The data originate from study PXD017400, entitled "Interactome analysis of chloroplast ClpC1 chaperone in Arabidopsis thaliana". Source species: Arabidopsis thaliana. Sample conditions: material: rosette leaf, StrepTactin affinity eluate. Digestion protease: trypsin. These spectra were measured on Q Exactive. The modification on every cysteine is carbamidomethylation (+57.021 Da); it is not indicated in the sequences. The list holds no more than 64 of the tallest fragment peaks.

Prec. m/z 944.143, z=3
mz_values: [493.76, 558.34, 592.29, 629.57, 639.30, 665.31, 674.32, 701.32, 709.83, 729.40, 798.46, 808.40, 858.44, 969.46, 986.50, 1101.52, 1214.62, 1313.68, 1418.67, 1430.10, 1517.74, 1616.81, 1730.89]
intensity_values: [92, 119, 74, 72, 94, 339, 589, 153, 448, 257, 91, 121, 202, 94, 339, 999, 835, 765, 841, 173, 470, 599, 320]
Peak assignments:
493.76: y9++
558.34: y5
665.31: b12-H2O++
674.32: b12++
701.32: b13-NH3++
709.83: b13++
729.40: y7
858.44: y8
969.46: y9-NH3
986.50: y9
1101.52: y10
1214.62: y11
1313.68: y12
1418.67: b13
1517.74: b14
1616.81: b15
Assignment: NNGTIIRYDDNAAVVIDQEGNPKGTR (good)
Modifications: none
Molecular formula: C118H192N38O43
Intensity explained: 88%
Bonds covered: 9 of 25
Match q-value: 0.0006
Protein match: Large ribosomal subunit protein uL14c (rpl14, P56792)
Residues: 72-97
Precursor neutral mass: 2829.407 Da
Order not shown by the fragments: N1-A12, G20-N21, P22-R26